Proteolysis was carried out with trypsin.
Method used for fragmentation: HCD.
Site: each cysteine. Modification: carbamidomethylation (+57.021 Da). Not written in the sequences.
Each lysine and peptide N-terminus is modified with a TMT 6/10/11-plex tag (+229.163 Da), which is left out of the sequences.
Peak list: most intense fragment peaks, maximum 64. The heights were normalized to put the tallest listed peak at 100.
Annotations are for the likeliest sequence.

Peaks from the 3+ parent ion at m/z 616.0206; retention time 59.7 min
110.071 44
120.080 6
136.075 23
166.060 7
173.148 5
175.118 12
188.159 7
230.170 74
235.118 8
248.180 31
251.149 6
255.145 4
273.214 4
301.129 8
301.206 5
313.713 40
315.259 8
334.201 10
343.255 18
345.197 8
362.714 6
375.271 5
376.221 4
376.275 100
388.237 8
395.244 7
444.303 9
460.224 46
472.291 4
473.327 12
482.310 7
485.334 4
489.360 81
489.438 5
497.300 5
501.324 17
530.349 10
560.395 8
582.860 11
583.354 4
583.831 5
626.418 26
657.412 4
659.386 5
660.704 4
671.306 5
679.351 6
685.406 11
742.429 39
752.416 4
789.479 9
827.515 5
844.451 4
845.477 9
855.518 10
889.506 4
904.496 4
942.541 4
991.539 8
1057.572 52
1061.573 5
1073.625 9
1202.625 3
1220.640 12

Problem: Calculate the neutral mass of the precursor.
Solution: 1845.040 Da, calculated as (m/z − 1.00728) × 3.

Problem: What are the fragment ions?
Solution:
mz,ion
376.275,y(1) +K
489.360,y(2) +L
626.418,y(3) +H
313.713,y(3) 2+
789.479,y(4) +Y
395.244,y(4) 2+
991.539,y(6) +SD
343.255,b(1) +L
444.303,b(2) +T
501.324,b(3) +G
685.406,b(5) +PS
742.429,b(6) +G
855.518,b(7) +L
942.541,b(8) +S
1057.572,b(9) +D
1220.640,b(10) +Y
679.351,b(11) 2+ +H
1202.625,b(10)-H2O
315.259,a(1)
473.327,a(3)
657.412,a(5)
827.515,a(7)
251.149,internal HL
301.129,internal YH
110.071,imm H
136.075,imm Y
230.170,whole tag

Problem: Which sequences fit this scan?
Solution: LTGPSGLSDYHLK
Est. probability: 0.99

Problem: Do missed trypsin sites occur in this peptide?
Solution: Missed cleavages: none.

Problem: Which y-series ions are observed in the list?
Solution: y1, y2, y3, y4 and y6.

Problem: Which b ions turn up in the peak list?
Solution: b1, b2, b3, b5, b6, b7, b8, b9, b10 and b11.